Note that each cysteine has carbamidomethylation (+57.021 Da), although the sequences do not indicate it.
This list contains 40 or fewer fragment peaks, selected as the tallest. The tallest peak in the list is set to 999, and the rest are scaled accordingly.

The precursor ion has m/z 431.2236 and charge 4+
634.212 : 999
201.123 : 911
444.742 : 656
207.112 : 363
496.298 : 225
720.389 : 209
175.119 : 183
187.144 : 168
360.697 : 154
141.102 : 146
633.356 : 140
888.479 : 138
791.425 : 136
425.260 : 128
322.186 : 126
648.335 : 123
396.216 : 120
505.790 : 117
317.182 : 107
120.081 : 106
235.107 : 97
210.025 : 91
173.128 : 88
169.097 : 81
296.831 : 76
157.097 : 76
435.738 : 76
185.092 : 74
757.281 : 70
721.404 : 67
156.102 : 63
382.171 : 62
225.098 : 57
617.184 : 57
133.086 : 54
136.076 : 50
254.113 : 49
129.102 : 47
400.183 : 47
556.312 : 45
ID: SFSPSQSLPASHAHLR
Confidence: 99%
Other contenders: nothing close
Calculated monoisotopic mass: 1720.8645 Da
Error: +0.5 ppm
Cleavages seen: 8 of 15
Taxon: Homo sapiens
Neutral mass: 1720.865 Da
Ion assignments:
634.212 : 999 = ?
201.123 : 911 = int SL
444.742 : 656 = y8^2
207.112 : 363 = a2
496.298 : 225 = y4
720.389 : 209 = y6
175.119 : 183 = y1
187.144 : 168 = ?
360.697 : 154 = y6^2
141.102 : 146 = int PA-CO
633.356 : 140 = y5
888.479 : 138 = y8
791.425 : 136 = y7
425.260 : 128 = y3
322.186 : 126 = int AHL
648.335 : 123 = ?
396.216 : 120 = y7^2
505.790 : 117 = ?
317.182 : 107 = y5^2
120.081 : 106 = imm F
235.107 : 97 = b2
210.025 : 91 = ?
173.128 : 88 = int SL-CO
169.097 : 81 = int PA
296.831 : 76 = y8^3
157.097 : 76 = int SP-CO
435.738 : 76 = y8-H2O^2
185.092 : 74 = int SP
757.281 : 70 = ?
721.404 : 67 = ?
156.102 : 63 = ?
382.171 : 62 = ?
225.098 : 57 = int SH
617.184 : 57 = ?
133.086 : 54 = ?
136.076 : 50 = ?
254.113 : 49 = ?
129.102 : 47 = ?
400.183 : 47 = int SPSQ
556.312 : 45 = ?

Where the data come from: Sample source (organism): Homo sapiens. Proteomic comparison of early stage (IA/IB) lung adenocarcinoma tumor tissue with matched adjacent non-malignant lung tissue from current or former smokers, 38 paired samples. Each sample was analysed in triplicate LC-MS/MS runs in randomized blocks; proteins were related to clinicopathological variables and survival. Fragmentation mode: HCD.